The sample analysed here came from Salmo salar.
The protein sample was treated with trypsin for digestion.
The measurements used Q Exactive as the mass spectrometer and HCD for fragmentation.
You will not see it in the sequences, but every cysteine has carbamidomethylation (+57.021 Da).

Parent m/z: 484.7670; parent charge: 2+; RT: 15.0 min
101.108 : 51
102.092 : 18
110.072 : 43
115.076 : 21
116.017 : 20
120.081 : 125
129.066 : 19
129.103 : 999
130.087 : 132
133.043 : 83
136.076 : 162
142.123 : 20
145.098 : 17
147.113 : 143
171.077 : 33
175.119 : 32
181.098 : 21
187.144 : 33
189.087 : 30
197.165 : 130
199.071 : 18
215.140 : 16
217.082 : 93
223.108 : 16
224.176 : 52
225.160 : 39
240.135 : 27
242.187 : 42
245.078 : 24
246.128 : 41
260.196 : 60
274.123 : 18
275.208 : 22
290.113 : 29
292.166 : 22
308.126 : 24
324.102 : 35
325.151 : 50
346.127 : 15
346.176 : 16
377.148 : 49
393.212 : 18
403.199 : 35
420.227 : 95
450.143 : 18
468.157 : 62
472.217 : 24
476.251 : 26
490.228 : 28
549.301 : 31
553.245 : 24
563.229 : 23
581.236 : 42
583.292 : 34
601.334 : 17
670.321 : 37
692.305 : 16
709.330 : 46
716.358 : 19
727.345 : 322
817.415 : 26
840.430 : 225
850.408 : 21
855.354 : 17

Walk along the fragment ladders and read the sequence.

With m/z 484.7670 and charge 2+, the precursor has a neutral mass of 967.519 Da.

y ladder, read from the C-terminal end, beginning with water plus a proton (19.018):
y1 147.113: +128.095 = K
y2 260.196: +113.083 = L/I
y3 420.227: +160.031 = C(+57.02)
y4 583.292: +163.065 = Y
y5 670.321: +87.029 = S
y6 727.345: +57.024 = G
y7 840.430: +113.085 = L/I
MH+ minus the last y ion: 128.10 = K

b ions: N-terminus first, starting mass one proton (1.007):
b2 242.187: +241.180 = a mass that would fit K + L/I
b 549.301: +307.114 = a mass that would fit C(+57.02) + F
b 709.330: +160.029 = C(+57.02)
Last b -> MH+ - H2O (whole peptide): 241.19 = a mass that would fit K + L/I

We match the spectrum to KLGSYCIK, calculated mass 967.516 Da. These steps cannot tell L from I.

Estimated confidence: confident
Labelled peaks: 101.11 is a1, 129.10 is y1-H2O, 130.09 is y1-NH3, 133.04 is C(cam) immonium, 136.08 is Y immonium, 147.11 is y1, 224.18 is b2-H2O, 225.16 is b2-NH3, 242.19 is b2, 260.20 is y2, 290.11 is int GSY-H2O, 308.13 is int GSY, 403.20 is y3-NH3, 420.23 is y3, 468.16 is int GSYC, 476.25 is p-NH3++, 549.30 is b5, 583.29 is y4, 670.32 is y5, 692.31 is b6-NH3, 709.33 is b6, 727.35 is y6, 840.43 is y7